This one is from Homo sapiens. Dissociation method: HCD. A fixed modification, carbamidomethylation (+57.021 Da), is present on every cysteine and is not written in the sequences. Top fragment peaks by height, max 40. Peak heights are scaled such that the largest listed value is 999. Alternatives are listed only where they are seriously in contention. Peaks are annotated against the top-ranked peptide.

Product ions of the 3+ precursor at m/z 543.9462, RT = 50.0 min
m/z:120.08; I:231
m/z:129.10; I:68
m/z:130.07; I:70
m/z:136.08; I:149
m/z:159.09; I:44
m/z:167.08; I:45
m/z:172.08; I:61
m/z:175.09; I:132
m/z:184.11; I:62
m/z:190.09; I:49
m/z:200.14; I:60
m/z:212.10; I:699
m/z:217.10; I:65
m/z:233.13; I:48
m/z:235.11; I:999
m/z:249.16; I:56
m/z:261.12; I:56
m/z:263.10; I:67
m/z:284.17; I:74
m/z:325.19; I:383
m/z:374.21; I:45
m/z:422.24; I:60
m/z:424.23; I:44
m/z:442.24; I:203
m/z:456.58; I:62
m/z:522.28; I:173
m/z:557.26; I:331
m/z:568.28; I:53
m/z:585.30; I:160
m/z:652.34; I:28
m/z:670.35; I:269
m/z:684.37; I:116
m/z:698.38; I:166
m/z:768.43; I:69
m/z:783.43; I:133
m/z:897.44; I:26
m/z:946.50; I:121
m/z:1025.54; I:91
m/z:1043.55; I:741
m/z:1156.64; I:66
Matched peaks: 284.17 y2 +HK | 442.24 y4 +GT | 557.26 y5 +D | 670.35 y6 +I | 783.43 y7 +L | 946.50 y8 +Y | 1043.55 y9 +P | 522.28 y9^2 | 1156.64 y10 +L | 684.37 y12^2 +PN | 456.58 y12^3 | 263.10 b2 +DF | 129.10 y1-H2O | 184.11 y3-H2O^2 | 424.23 y4-H2O | 652.34 y6-H2O | 1025.54 y9-H2O | 235.11 a2 | 212.10 int PN | 233.13 int PY-CO | 261.12 int PY | 325.19 int PNL | 374.21 int LPY | 422.24 int PNLP | 585.30 int PNLPY | 698.38 int PNLPYL | 120.08 Imm-F | 136.08 Imm-Y
Peptide: DFPNLPYLIDGTHK
Probability correct: 99%
Alternatives: n/a
Modified residues: none | Elemental formula: C76H112N18O22 | Precursor mass error: -1.9 ppm | Share of listed intensity explained: 89% | Source protein: Glutathione S-transferase Mu 2 (GSTM2, P28161) | Residues: 56-69